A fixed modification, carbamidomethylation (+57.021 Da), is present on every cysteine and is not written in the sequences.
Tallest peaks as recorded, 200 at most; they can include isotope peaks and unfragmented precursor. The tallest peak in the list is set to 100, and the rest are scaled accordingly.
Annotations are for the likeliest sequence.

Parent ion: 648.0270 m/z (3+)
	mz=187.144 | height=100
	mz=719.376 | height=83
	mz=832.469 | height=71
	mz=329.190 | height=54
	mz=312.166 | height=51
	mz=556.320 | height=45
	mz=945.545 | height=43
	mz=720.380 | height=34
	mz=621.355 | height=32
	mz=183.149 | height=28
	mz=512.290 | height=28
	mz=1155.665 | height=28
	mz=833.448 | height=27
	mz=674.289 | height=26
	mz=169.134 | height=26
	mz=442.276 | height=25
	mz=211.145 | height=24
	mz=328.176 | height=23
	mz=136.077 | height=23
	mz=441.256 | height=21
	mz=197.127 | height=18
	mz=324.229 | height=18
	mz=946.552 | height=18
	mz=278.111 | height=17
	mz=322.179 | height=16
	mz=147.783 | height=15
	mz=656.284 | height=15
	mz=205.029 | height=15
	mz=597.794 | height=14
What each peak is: 329.190 (y3); 442.276 (y4); 556.320 (y5); 719.376 (y6); 832.469 (y7); 945.545 (y8); 1155.665 (y10); 674.289 (b7); 312.166 (y3-NH3); 197.127 (b2-H2O); 656.284 (b7-H2O); 187.144 (a2); 278.111 (internal-YN); 136.077 (imm. Y); 720.380 (y6 isotope); 946.552 (y8 isotope)
Likeliest peptide: TIADASDLPIIIYNIPGR
Estimated probability: 0.90
Lower-ranked matches: none
Modified residues: none | Formula: C88H144N22O27 | Precursor mass error: +1.1 ppm | Backbone bonds with an ion: 8 of 17 | Protein: 4-hydroxy-tetrahydrodipicolinate synthase (dapA, Q97R25) | Location: 128-145 | Taxon: Streptococcus pneumoniae | Precursor neutral mass: 1941.059 Da

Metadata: The study covers Streptococcus pneumoniae TIGR4 and Streptococcus pneumoniae D39. Peptides were produced with trypsin as the protease. Instrument of acquisition: Q Exactive HF.